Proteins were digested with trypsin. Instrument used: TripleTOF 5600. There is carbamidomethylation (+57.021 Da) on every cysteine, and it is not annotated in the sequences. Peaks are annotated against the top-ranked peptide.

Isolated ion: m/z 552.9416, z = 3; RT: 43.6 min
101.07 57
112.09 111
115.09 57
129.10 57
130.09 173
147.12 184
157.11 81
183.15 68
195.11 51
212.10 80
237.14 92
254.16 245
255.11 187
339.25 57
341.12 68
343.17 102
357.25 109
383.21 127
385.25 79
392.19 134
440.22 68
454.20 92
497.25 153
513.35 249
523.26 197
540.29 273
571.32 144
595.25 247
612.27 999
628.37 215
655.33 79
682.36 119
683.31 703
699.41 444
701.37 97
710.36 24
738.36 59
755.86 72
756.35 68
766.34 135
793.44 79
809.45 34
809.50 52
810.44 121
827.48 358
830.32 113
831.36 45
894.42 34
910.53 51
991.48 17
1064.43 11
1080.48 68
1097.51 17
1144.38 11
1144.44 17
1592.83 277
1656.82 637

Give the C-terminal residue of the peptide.
Lysine, symbol K.

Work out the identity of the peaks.
imm Q 101.07; imm R-NH3 112.09; y1-H2O 129.10; y1-NH3 130.09; b4-NH3++ 212.10; b2-NH3 237.14; b2 254.16; y3 357.25; b3 383.21; b4 440.22; b5 497.25; y4 513.35; b6-NH3 595.25; b6 612.27; y5 628.37; b7 683.31; y6 699.41; b14++ 755.86; y7-H2O 809.45; y7-NH3 810.44; y7 827.48; b9-CH4SO 894.42; b11-CH4SO 1080.48; precursor 1656.82

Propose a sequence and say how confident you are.
RPEGGDAM[Oxidation]QADRPIK
ID confidence: 99%

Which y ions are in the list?
y3, y4, y5, y6 and y7.

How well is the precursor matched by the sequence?
Expected m/z 552.9423; deviation -1.2 ppm.

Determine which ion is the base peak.
Ion b6 is the peak at m/z 612.27: the first 6 residues (RPEGGD), charge 1+.

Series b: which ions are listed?
b2, b3, b4, b5, b6, b7 and b14.